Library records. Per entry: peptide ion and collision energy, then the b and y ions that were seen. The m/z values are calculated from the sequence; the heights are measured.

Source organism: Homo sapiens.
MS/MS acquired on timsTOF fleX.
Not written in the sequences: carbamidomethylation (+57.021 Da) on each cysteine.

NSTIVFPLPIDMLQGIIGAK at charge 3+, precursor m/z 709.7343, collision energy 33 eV
515.282 35 b5
799.504 46 y8
806.960 65 y15^2+
856.494 64 y16^2+
872.488 59 b8
930.544 62 y9
1045.571 100 y10
1158.655 35 y11

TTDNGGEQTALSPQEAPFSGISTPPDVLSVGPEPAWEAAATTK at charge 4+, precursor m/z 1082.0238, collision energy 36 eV
948.479 90 y9
975.401 40 b10
1018.520 42 y20^2+
1045.531 100 y10
1088.485 100 b11
1112.560 69 y22^2+
1271.627 50 y12

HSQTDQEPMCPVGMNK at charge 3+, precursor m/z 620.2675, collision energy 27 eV
705.792 69 b12^2+
856.845 100 b15^2+
936.410 41 y8
1033.463 87 y9
1054.426 46 b9

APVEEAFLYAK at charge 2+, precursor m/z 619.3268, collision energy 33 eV
841.445 10 y7
970.488 100 y8
1020.504 27 b9
1069.556 59 y9
1091.541 10 b10

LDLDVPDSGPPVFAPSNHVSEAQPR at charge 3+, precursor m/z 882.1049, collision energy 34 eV
866.942 36 y16^2+
912.431 46 b9
923.469 35 y8
938.969 46 y18^2+
1023.002 44 b20^2+
1045.009 100 y20^2+
1094.543 21 y21^2+
1123.042 44 b22^2+
1208.598 34 y23^2+
1221.597 38 y11

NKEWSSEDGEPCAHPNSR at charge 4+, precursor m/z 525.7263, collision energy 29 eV
630.262 81 b11^2+
841.373 76 y7
938.426 17 y8
976.401 100 b8
1033.422 73 b9

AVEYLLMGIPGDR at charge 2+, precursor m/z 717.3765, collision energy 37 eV
689.387 33 b6
858.450 15 y8
877.449 53 b8
971.534 100 y9
990.533 53 b9
1134.598 59 y10

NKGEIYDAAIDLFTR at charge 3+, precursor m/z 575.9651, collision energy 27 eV
652.330 12 b12^2+
764.430 32 y6
820.384 15 b7
835.467 13 y7
891.421 67 b8
906.504 66 y8
962.458 100 b9
1021.531 57 y9

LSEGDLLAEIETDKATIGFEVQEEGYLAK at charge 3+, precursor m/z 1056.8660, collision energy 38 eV
583.290 23 y10^2+
799.420 10 b8
843.925 24 b16^2+
900.467 65 b17^2+
928.462 43 b9
928.978 13 b18^2+
937.463 42 y8
949.481 29 y17^2+
1000.005 33 y18^2+
1002.512 50 b19^2+
1036.531 46 y9
1041.546 29 b10
1064.526 100 y19^2+
1067.034 49 b20^2+
1116.568 60 b21^2+
1121.068 36 y20^2+

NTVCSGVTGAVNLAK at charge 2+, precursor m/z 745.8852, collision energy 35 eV
819.367 6 b8
872.520 3 y9
876.388 17 b9
929.541 31 y10
947.425 25 b10
1016.573 100 y11
1046.494 12 b11
1160.536 16 b12
1176.604 9 y12
1275.673 8 y13

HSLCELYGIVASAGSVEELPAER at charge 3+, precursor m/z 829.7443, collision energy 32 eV
773.372 16 b15^2+
843.421 26 y7
887.427 43 b17^2+
903.403 36 b7
942.489 91 y8
951.949 31 b18^2+
960.424 35 b8
995.510 12 y19^2+
1008.491 23 b19^2+
1029.521 41 y9
1057.017 40 b20^2+
1073.508 12 b9
1075.525 31 y20^2+
1086.543 100 y10
1157.580 37 y11
1172.577 27 b10
1243.614 16 b11
1244.612 6 y12